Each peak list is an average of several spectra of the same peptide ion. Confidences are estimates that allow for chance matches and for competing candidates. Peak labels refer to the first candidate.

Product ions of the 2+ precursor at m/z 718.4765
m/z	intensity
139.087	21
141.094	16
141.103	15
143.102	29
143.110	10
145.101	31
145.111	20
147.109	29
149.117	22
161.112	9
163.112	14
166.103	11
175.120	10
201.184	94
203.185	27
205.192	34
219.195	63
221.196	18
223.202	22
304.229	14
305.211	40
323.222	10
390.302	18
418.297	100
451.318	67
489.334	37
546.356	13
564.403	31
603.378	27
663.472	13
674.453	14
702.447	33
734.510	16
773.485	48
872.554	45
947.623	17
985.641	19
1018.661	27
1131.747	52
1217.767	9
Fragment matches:
451.318 → y1 +K(itraq8)
564.403 → y2 +I
663.472 → y3 +V
734.510 → y4 +A
947.623 → y7 +GGV
1018.661 → y8 +A
418.297 → b1 +(itraq8)-L
489.334 → b2 +A
546.356 → b3 +G
603.378 → b4 +G
702.447 → b5 +V
773.485 → b6 +A
872.554 → b7 +V
985.641 → b8 +I
390.302 → a1
674.453 → a5
305.211 → intact tag
Ranking:
1. (itraq8)-LAGGVAVIK(itraq8) (confidence 99%)
Modified residues: an iTRAQ 8-plex tag on the N-terminus and an iTRAQ 8-plex tag on K9
Backbone bonds with an ion: 8 of 8
From protein: Chaperonin GroEL (groEL, P0A6F5)
Protein positions: 372-380
Protein's organism: Escherichia coli
Order taken from the database: none

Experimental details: Sample from Escherichia coli. Fragmentation technique: HCD.